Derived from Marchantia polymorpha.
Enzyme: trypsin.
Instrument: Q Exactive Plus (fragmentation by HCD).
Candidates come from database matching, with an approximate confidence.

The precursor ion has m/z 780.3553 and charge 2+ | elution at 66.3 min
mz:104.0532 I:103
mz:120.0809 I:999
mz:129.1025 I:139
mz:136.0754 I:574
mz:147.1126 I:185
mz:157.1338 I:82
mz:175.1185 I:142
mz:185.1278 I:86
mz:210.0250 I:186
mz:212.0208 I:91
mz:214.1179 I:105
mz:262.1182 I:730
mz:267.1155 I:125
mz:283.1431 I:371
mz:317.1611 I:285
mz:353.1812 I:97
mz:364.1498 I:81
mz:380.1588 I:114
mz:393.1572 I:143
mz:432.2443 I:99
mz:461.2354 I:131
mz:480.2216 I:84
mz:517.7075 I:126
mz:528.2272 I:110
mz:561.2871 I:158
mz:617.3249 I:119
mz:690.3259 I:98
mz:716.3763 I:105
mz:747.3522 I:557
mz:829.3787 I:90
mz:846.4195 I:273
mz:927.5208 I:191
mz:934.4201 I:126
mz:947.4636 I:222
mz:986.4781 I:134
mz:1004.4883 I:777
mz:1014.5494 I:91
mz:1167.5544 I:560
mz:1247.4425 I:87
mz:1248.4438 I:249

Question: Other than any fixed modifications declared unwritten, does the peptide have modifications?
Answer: No reportable modification.

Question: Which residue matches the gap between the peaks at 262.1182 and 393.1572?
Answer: The peaks are 131.0390 apart, matching methionine (M) with residue mass 131.0405.

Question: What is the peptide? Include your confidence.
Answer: GGFMYGTVGEEGEVK (99%)

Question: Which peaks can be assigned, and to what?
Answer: immonium F (120.08), y10 (1004.49), b3 (262.12), immonium Y (136.08), y11 (1167.55), y7 (747.35), y8 (846.42), y9 (947.46), y1 (147.11), y5 (561.29), b4 (393.16), y1-18 (129.10), y10-18 (986.48), immonium M (104.05), y4 (432.24), y6 (690.33)

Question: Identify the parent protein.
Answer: MPN domain-containing protein (AXG93_1817s1060, A0A176VLR1), residues 154 to 168.

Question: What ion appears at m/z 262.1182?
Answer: m/z 262.1182: b3, the first 3 residues (GGF), charge 1+.